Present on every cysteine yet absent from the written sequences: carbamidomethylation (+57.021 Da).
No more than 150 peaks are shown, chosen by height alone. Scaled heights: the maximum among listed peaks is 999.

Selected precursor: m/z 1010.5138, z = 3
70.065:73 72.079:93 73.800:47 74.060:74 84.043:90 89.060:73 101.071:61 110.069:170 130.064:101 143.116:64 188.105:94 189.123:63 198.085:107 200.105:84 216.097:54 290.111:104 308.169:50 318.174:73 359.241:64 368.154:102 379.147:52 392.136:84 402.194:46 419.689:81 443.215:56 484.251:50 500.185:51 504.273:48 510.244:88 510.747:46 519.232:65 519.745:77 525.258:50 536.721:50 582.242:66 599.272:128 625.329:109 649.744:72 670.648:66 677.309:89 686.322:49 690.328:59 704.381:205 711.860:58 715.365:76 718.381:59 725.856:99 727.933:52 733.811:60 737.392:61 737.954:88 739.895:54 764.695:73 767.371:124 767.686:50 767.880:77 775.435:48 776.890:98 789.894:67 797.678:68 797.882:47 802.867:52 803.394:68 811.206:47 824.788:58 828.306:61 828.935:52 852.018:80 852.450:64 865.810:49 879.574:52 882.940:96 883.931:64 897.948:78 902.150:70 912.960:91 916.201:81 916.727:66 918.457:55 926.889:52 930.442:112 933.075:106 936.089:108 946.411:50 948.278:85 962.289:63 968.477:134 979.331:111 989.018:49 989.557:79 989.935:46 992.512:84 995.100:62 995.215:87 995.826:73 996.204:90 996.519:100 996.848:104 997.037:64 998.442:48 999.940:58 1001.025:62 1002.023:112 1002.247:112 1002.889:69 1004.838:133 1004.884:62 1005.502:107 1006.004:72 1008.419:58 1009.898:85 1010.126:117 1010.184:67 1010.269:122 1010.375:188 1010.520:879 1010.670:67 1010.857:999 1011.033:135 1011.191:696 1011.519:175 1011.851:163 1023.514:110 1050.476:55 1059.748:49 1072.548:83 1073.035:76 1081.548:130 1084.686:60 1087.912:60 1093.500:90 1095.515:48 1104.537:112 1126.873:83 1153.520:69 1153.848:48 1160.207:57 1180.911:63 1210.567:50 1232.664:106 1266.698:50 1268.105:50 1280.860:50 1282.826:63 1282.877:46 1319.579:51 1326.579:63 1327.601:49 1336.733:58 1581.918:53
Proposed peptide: no peptide assigned
Precursor neutral mass: 3028.520 Da

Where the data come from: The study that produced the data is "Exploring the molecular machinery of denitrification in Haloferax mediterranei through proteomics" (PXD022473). Derived from Haloferax mediterranei ATCC 33500. Protein digestion was performed with trypsin. The spectra were recorded with CID fragmentation.